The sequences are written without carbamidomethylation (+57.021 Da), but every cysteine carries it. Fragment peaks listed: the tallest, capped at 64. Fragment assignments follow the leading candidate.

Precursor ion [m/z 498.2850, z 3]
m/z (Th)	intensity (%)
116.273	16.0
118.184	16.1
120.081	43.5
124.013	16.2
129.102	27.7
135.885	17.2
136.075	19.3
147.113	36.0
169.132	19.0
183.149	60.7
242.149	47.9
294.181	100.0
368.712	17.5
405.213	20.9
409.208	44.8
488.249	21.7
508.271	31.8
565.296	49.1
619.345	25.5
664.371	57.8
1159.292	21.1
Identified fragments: y1 +K 147.11 | y2 +F 294.18 | y3 +N[+0.9840] 409.21 | y4 +V 508.27 | y5 +G 565.30 | y6 +V 664.37 | b2 +LQ 242.15 | b3 +Y 405.21 | b5 +IT 619.35 | y1-H2O 129.10 | immonium F 120.08 | immonium Y 136.08
Candidate: LQYITPIVGVN[+0.9840]FK [0.99]
Monoisotopic mass: 1491.8337 Da; Mass error: -0.4 ppm; Matched intensity: 71%; Bond coverage: 9 of 12; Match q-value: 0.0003; Protein: Type IX secretion system membrane protein, PorP/SprF family (SAMN05444388_101236, A0A1M5G4C5); Residues: 271-283; Species: Flavobacterium johnsoniae; Neutral mass: 1491.833 Da; Stretches of unproven order: L1-Q2, I4-T5, P6-I7

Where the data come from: The sample material stems from Flavobacterium johnsoniae. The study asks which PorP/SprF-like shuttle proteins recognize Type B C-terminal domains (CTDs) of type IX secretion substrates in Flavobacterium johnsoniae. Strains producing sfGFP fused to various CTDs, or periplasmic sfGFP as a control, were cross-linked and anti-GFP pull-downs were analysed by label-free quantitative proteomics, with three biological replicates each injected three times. Recorded for this sample: strain: CJ1827 (streptomycin-resistant derivative of ATCC 17061); material: cell lysate; medium: Casitone Yeast Extract (CYE); extract: anti-GFP co-immunoprecipitation after DSSO cross-linking. Proteins were cut into peptides with trypsin. The mass spectrometer used for acquisition was Q Exactive Plus. Note that fragments of known charge are reported as if singly charged.